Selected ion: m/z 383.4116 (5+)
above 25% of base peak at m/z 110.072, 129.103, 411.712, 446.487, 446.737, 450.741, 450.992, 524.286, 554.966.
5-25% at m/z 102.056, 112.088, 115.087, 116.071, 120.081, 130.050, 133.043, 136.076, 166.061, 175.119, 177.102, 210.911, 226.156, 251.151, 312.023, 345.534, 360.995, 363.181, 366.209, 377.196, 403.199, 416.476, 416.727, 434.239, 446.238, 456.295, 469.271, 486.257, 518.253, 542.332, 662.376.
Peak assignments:
175.119 → y1
363.181 → y5²⁺
411.712 → y6²⁺
524.286 → y8²⁺
554.966 → y13³⁺
251.151 → b2
456.295 → int. SRVL
110.072 → imm. H
112.088 → imm. R-NH3
133.043 → imm. C(cam)
What it could be:
1. IHSRVLC(+57.02)PKPPHRC(+57.02)R, 90%
Elemental formula: C81H137N31O19S2 | Intensity explained: 34% | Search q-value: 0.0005 | Termini: one end was not made by the enzyme | Order not shown by the fragments: I1-H2, S3-C7, P8-K9, P11-C14

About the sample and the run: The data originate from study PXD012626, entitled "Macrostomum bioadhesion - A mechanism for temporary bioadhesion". The sample was prepared from Macrostomum lignano. Experimental condition: strain: DV1; material: tail tissue; extract: deglycosylated. The digesting enzyme was Lys-N. MS/MS on Q Exactive, fragmentation by HCD.